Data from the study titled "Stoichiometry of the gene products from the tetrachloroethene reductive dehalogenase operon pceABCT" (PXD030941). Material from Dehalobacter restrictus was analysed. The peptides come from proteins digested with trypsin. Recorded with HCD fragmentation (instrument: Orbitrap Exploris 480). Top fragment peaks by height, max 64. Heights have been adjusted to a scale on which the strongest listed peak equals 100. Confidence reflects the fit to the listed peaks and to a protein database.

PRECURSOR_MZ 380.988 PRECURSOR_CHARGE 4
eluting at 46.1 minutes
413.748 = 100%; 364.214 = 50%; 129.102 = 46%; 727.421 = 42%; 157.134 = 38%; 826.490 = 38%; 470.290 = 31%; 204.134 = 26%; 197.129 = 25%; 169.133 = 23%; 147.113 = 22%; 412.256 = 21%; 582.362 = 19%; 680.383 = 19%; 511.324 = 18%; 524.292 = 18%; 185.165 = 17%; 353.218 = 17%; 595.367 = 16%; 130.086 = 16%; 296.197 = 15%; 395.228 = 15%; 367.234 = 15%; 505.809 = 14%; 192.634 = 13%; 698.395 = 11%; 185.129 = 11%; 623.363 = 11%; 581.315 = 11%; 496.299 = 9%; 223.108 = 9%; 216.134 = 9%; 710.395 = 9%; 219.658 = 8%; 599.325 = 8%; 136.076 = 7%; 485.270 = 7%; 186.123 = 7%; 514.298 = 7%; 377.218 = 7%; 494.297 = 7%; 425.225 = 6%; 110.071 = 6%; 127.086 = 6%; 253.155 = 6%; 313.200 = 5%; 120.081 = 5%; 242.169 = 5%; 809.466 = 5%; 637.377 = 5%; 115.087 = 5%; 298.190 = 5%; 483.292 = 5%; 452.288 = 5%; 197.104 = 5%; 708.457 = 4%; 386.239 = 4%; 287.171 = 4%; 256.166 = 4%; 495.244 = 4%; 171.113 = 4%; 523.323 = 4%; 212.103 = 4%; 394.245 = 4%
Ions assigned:
147.11  y(1) +K
204.13  y(2) +G
514.30  y(5) +PNV
727.42  y(7) +GR
364.21  y(7)++
826.49  y(8) +V
413.75  y(8)++
470.29  y(9)++ +I
505.81  y(10)++ +A
216.13  b(2) +SK
412.26  b(4) +PV
511.32  b(5) +V
256.17  b(5)++
582.36  b(6) +A
129.10  y(1)-H2O
130.09  y(1)-NH3
186.12  y(2)-H2O
710.40  y(7)-NH3
809.47  y(8)-NH3
394.25  b(4)-H2O
395.23  b(4)-NH3
494.30  b(5)-NH3
157.13  int(AI-CO)
169.13  int(PV-CO)
171.11  int(VA)
185.13  int(AI)
197.13  int(PV)
212.10  int(PN)
296.20  int(PVV)
313.20  int(VGR)
367.23  int(PVVA)
425.23  int(GRPN)
Likeliest peptide: SKPVVAIVGRPNVGK
Posterior probability: 99%
Modifications: none | Formula: C68H121N21O18 | Calculated monoisotopic mass: 1519.9198 Da | Explained intensity: 71% | Bond coverage: 9 of 14 | Protein match: GTPase Der (der, A0A857DK78) | Residues: 2-16 | Neutral mass: 1519.923 Da | Residues the ladder does not order: S1-K2, P3-V4, G9-R10, P11-V13